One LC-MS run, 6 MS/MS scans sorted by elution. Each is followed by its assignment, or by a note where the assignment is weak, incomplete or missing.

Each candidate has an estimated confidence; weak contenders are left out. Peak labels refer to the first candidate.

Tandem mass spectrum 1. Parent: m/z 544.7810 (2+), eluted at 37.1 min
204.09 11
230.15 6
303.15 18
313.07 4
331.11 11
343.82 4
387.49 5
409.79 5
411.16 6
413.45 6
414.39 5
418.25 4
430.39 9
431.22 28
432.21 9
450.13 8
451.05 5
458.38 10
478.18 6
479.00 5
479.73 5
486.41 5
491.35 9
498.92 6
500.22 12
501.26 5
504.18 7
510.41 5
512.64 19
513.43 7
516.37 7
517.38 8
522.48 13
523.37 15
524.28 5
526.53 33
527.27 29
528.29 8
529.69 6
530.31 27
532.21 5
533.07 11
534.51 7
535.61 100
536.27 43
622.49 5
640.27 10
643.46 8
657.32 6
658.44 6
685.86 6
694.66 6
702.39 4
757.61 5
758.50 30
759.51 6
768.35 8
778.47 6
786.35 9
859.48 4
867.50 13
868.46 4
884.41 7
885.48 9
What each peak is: y2 +GK at 204.09, y3 +V at 303.15, y4 +Q at 431.22, y5 +V at 530.31, y6 +L at 643.46, y7 +N(+0.98) at 758.50, y8 +T at 859.48, y8(2+) at 430.39, b3 +DGG at 230.15, b4 +T at 331.11, b8 at 786.35, b9 +V at 885.48, b4-18 at 313.07, b7-18 at 640.27, b8-18 at 768.35, b9-18 at 867.50, parent-18(2+) at 535.61, y4 iso1 at 432.21, y7 iso1 at 759.51
Leading candidate: DGGTN(+0.98)LVQVGK [99%]
Mods: deamidation on N5
Backbone bonds with an ion: 7 of 10
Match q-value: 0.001
Organism: Clostridioides difficile
Measured neutral mass: 1087.547 Da

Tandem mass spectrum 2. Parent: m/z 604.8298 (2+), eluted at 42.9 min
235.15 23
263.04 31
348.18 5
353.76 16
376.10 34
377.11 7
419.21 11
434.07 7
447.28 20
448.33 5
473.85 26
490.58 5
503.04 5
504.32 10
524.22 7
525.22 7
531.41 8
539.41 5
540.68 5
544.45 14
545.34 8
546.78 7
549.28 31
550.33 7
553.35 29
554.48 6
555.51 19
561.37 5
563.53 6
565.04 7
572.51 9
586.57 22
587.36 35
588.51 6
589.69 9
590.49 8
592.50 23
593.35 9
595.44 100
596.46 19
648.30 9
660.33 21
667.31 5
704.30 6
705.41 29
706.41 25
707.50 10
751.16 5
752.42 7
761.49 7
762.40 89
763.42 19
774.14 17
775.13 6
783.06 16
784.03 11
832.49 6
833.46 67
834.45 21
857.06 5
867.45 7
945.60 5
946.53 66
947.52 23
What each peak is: y5 at 549.28, y6 +V at 648.30, y7 +G at 705.41, y8 +G at 762.40, y9 +A at 833.46, y10 +L at 946.53, y10(2+) at 473.85, y11(2+) +Y at 555.51, b2 +VY at 263.04, b3 +L at 376.10, b4 +A at 447.28, b5 +G at 504.32, b6 +G at 561.37, b7 +V at 660.33, a2 at 235.15, a3 at 348.18, a4 at 419.21, parent-18(2+) at 595.44, b3 iso1 at 377.11, b4 iso1 at 448.33, y5 iso1 at 550.33, y8 iso1 at 763.42, y9 iso1 at 834.45, y10 iso1 at 947.52
Leading candidate: VYLAGGVN(+0.98)SISK [85%]
Mods: deamidation on N8
Backbone bonds with an ion: 7 of 11
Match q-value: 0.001
Measured neutral mass: 1207.645 Da

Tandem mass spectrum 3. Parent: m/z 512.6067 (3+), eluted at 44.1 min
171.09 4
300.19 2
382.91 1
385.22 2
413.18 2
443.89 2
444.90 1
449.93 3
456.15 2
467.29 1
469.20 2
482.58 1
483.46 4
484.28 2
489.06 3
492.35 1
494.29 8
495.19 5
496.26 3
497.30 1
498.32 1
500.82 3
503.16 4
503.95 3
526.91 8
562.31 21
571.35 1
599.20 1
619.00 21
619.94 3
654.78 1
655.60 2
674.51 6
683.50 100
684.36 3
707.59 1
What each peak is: y9(2+) at 526.91, y10(2+) +A at 562.31, y11(2+) +L at 619.00, y12(2+) +E at 683.50, y13(3+) +V at 489.06, b2 +AV at 171.09, b4 +EL at 413.18, b9(2+) at 443.89, y12-18(2+) at 674.51
Leading candidate: AVELASSNNKLN(+0.98)FK [35%]; else AVELASSNN(+0.98)KLNFK [35%]; else AVELASSN(+0.98)NKLNFK [15%]
Measured neutral mass: 1534.798 Da

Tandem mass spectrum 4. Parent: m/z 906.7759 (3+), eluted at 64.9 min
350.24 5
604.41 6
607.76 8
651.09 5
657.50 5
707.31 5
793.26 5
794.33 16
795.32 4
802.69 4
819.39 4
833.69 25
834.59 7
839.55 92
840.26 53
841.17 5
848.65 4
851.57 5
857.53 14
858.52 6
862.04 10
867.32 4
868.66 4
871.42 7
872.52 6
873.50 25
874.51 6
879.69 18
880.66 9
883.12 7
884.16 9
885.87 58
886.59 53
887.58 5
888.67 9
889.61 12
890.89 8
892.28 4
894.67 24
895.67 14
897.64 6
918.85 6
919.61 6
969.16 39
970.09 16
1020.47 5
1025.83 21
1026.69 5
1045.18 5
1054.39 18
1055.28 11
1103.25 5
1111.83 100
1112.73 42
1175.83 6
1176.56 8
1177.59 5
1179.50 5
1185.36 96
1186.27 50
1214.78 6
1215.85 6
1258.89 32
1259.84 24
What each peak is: y5 at 604.41, y8 +PGV at 857.53, y11 +GNW at 1214.78, y11(2+) at 607.76, y12(2+) +V at 657.50, y18(2+) at 969.16, y19(2+) +L at 1025.83, y20(2+) +G at 1054.39, y21(2+) +N(+0.98) at 1111.83, y22(2+) +F at 1185.36, y23(2+) +M(+15.99) at 1258.89, y24(3+) +T at 873.50, b3 +TTM(+15.99) at 350.24, y14-18(2+) or y14-17(2+) at 794.33, y23(3+) or y8-18 at 839.55, y8 iso1 at 858.52
Leading candidate: TTM(+15.99)FN(+0.98)GLTGSSQYVGNWPGVTVEKK [90%]
Mods: oxidation on M3 and deamidation on N5
Backbone bonds with an ion: 11 of 24
Measured neutral mass: 2717.306 Da

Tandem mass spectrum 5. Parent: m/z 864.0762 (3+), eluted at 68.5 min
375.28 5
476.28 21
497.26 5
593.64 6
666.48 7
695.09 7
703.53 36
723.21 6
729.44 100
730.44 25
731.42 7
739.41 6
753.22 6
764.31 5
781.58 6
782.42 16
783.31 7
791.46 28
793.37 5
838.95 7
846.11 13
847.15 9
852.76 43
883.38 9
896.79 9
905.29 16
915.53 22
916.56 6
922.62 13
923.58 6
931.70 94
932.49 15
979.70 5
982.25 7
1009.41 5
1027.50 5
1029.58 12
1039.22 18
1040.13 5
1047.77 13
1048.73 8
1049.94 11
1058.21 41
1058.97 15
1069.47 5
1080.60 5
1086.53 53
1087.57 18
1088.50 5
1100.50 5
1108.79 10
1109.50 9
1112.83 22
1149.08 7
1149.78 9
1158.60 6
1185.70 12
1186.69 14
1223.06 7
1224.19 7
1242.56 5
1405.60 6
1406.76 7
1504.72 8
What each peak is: y3 +VEK at 375.28, y4 +T at 476.28, y7 +PGV at 729.44, y8 +W at 915.53, y9 +N at 1029.58, y10 +G at 1086.53, y11 +V at 1185.70, y17(2+) at 905.29, y20(2+) +N(+0.98)GL at 1047.77, b4 at 497.26, b8 at 883.38, b10 +GS at 1027.50, b12 +SQ at 1242.56, b13 +Y at 1405.60, b13(2+) at 703.53, b14 +V at 1504.72, b15(2+) +G at 781.58, b17(2+) +NW at 931.70, b20(2+) +PGV at 1058.21, b21(2+) +T at 1108.79, y10-17 at 1069.47, b7-18 at 764.31, b10-18 at 1009.41, b17-18(2+) at 922.62, b22-18(2+) at 1149.08, b7 or y14(2+) at 782.42, y7 iso1 at 730.44, y8 iso1 at 916.56, y10 iso1 at 1087.57
Leading candidate: TTM(+15.99)FN(+0.98)GLTGSSQYVGNWPGVTVEK [98%]
Mods: oxidation on M3 and deamidation on N5
Backbone bonds with an ion: 12 of 23
Measured neutral mass: 2589.207 Da

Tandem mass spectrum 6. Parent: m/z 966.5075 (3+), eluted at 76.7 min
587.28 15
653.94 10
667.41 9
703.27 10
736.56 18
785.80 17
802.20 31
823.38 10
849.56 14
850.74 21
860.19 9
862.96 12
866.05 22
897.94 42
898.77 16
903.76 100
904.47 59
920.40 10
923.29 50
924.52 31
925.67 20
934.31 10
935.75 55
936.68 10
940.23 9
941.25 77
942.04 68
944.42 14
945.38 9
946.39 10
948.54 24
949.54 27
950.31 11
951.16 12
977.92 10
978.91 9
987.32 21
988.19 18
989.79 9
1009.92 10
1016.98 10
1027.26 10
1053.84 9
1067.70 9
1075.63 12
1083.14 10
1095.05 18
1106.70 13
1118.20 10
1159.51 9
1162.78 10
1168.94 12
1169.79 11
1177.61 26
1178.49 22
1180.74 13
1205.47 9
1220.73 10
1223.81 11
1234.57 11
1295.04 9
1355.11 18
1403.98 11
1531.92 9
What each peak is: y11 at 1180.74, b5 at 587.28, b14 at 1531.92, b15(2+) +A at 802.20, b17(2+) +NQ at 923.29, b18(2+) +Q at 987.32, b22(2+) at 1177.61
Leading candidate: M(+15.99)NILVQASQSMLAQANQQPQGVLQLLG at M+1 [40%]; else MNILVQASQSM(+15.99)LAQANQQPQGVLQLLG at M+1 [5%]
Measured neutral mass: 2896.501 Da (M+1 peak)

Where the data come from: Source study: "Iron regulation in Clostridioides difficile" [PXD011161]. The sample was sourced from Clostridioides difficile 050-P50-2011. Cells lysed by sonication in urea/thiourea/CHAPS buffer, acetone precipitation, SDS-PAGE with lanes cut into 10 slices, in-gel trypsin digestion; nanoLC (self-packed C18, 80 min acetic acid/acetonitrile gradient) on an Orbitrap Elite. Conditions of this sample: material: cells (cytoplasmic proteome); genotype: wild type; treatment: low iron; dose: 0.2 µM iron; time: exponential growth phase; medium: Clostridium difficile minimal medium (CDMM). For digestion, trypsin was used. Fragment spectra were generated by CID and measured on LTQ Orbitrap Elite. Low-resolution MS/MS; allow 0.5 m/z on fragment masses.